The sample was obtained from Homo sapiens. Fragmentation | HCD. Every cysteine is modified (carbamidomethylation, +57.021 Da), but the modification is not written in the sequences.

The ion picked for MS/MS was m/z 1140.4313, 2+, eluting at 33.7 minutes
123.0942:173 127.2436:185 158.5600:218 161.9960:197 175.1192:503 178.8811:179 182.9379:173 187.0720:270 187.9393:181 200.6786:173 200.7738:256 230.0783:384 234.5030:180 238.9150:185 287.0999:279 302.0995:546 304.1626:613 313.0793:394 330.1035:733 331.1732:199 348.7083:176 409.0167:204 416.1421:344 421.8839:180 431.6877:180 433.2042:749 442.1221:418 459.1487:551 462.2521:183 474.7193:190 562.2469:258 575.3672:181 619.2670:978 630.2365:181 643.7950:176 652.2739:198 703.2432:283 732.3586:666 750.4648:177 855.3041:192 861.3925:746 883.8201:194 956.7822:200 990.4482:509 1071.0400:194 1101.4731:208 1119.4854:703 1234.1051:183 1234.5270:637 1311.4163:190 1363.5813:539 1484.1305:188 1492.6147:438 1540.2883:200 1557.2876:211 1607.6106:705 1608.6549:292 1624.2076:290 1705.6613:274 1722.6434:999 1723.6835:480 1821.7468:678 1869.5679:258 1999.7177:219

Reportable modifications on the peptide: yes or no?
Yes: carbamylation on the N-terminus.

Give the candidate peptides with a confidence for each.
(carb)-NDGEVDDEEDEEELGEEER, 99%

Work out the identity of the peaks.
1722.6434	y14
619.2670	y5
433.2042	y3
861.3925	y7
330.1035	b3
1607.6106	y13
1119.4854	y9
1821.7468	y15
732.3586	y6
1234.5270	y10
304.1626	y2
459.1487	b4
302.0995	int. DGE
990.4482	y8
175.1192	y1
1492.6147	y12
442.1221	b4-NH3
313.0793	b3-NH3
187.0720	int. GE
562.2469	y4
1101.4731	y9-H2O